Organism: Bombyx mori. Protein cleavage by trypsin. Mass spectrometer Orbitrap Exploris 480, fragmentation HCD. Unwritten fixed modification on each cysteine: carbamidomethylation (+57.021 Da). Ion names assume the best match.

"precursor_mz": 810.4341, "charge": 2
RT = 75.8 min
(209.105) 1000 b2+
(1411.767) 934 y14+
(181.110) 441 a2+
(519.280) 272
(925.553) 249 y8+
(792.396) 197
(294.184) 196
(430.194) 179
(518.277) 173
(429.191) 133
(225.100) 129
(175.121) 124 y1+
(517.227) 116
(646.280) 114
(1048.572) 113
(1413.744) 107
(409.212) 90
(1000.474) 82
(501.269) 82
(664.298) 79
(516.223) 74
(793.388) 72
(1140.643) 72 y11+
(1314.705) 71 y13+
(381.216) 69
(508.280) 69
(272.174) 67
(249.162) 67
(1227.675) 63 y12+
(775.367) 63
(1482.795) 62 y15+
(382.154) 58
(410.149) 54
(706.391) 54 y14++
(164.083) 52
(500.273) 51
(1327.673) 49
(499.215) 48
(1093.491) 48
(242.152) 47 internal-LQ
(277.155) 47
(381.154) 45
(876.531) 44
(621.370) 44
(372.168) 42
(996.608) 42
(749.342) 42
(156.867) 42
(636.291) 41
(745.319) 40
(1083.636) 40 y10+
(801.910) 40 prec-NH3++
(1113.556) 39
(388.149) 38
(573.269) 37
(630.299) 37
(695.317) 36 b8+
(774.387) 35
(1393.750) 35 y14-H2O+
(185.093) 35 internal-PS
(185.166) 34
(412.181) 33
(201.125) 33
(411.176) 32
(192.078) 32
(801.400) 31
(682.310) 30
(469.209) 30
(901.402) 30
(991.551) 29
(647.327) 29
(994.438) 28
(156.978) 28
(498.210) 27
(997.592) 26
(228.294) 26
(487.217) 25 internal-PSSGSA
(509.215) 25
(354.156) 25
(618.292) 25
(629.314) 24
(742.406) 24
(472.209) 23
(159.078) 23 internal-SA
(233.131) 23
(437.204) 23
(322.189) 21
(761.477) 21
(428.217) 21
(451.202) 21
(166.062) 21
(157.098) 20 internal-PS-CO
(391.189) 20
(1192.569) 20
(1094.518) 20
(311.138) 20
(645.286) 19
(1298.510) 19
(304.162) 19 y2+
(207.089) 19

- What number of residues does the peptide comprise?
  Its length is 16 residues.

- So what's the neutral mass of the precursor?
  (m/z − 1.00728) × 2 = 1618.854 Da.

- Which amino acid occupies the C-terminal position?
  The residue is arginine (R).

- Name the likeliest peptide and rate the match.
  HAPSSGSAPGLQLLER
Match probability: 99%

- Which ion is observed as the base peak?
  m/z 209.105: b2+, the first 2 residues (HA), charge 1+.